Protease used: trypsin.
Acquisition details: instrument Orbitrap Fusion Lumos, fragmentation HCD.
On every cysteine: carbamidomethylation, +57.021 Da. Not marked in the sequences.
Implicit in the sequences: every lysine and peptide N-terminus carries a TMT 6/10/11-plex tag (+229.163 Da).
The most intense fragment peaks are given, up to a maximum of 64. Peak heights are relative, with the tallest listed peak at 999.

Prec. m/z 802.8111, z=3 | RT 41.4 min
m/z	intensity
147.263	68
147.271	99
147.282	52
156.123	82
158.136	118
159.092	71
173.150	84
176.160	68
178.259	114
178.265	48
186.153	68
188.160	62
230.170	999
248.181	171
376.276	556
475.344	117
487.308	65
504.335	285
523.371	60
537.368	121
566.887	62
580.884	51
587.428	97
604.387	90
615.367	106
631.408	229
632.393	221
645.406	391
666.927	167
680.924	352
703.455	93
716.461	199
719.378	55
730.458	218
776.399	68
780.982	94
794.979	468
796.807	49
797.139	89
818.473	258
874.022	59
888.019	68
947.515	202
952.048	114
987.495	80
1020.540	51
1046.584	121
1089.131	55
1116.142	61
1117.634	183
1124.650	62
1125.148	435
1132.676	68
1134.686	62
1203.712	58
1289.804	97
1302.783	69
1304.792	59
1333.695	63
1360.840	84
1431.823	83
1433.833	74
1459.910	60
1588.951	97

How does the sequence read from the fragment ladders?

The precursor ion (m/z 802.8111, charge 3+) has a neutral mass of 2405.411 Da.

Here is the y series, read from the C-terminus and starting from water plus a proton (19.018):
y1 376.276: +357.258 = K(+229.16)
y2 504.335: +128.059 = Q
y3 632.393: +128.058 = Q
y4 818.473: +186.080 = W
y5 947.515: +129.042 = E
y6 1046.584: +99.069 = V
y 1333.695: +287.111 = a mass that would fit T + W
How far from the last y ion to MH+? 1072.72 = an open gap

Starting from a proton (1.007), the b series reads from the N-terminus:
b1 587.428: +586.421 = K(+229.16) with the terminal +229.16
b 1289.804: +702.376 = an open gap
b 1360.840: +71.036 = A
b 1459.910: +99.070 = V
b 1588.951: +129.041 = E

b 587.428 plus y 1333.695 differs from the neutral mass plus two protons by 486.30 = a mass that would fit E + K(+229.16)
b 1289.804 plus y 1333.695 differs from the neutral mass plus two protons by 216.07 = a mass that would fit D + T, or E + S

Sequence with mass gaps: K<486.30><216.07>AVEWQQK.

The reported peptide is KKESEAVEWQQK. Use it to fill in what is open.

486.30 = K[TMT6plex]E (calculated 486.300)
216.07 = SE (calculated 216.075)
Its calculated mass is 2405.409 Da, and the precursor gives 2405.411.

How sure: 99%
Marked peaks:
230.170  intact tag
376.276  y1
794.979  b8²⁺
645.406  b5²⁺
680.924  b6²⁺
504.335  y2
818.473  y4
632.393  y3
730.458  b7²⁺
947.515  y5
537.368  b3²⁺
1046.584  y6
952.048  b10²⁺
615.367  y3-NH3
1289.804  b5
1588.951  b8
587.428  b1
797.139  parent-NH3³⁺
1360.840  b6
159.092  W immonium
888.019  b9²⁺
487.308  y2-NH3
1333.695  y9
1459.910  b7
1203.712  parent²⁺
580.884  b4²⁺
796.807  parent-H2O³⁺